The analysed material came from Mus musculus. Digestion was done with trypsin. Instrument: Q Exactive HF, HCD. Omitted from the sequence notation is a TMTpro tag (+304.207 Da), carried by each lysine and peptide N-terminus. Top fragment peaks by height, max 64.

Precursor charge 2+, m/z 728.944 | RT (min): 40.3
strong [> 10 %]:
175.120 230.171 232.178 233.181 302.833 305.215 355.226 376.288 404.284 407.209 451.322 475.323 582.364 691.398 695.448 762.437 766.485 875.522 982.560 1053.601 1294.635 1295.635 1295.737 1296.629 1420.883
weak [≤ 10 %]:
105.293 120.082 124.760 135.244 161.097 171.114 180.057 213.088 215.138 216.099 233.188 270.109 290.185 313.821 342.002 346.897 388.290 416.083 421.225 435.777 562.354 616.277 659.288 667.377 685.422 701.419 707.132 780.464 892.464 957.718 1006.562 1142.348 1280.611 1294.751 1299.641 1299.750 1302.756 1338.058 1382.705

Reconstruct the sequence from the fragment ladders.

Precursor m/z = 728.944, charge = 2+, neutral mass = 1455.873 Da.

y series, C-terminal residue first, counted from water plus a proton (19.018):
y1 451.322: +432.304 = K(+304.21)
y2 582.364: +131.042 = M
y3 695.448: +113.084 = L/I
y4 766.485: +71.037 = A
y6 982.560: +216.075 = a mass that would fit C + L/I, or D + T, or E + S
y7 1053.601: +71.041 = A
From the last y ion to the intact peptide (MH+): 403.28 = V with the terminal +304.21

b series | from N-terminus | start H+ (1.007):
b1 404.284: +403.277 = V with the terminal +304.21
b2 475.323: +71.039 = A
b3 562.354: +87.031 = S
b4 691.398: +129.044 = E
b5 762.437: +71.039 = A
b6 875.522: +113.085 = L/I
b7 1006.562: +131.040 = M
From the last b ion to the whole peptide (MH+, less water): 432.31 = K(+304.21)

This spectrum was matched to VASEALMK, which has a computed mass of 1455.862 Da. Telling L from I takes more than these masses.

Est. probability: 0.99
Peak labels: {"762.44": "b_5", "875.52": "b_6", "404.28": "b_1", "691.40": "b_4", "451.32": "y_1", "582.36": "y_2", "376.29": "a_1", "305.22": "cleaved tag", "766.49": "y_4", "1053.60": "y_7", "475.32": "b_2", "695.45": "y_3", "982.56": "y_6", "1006.56": "b_7", "562.35": "b_3"}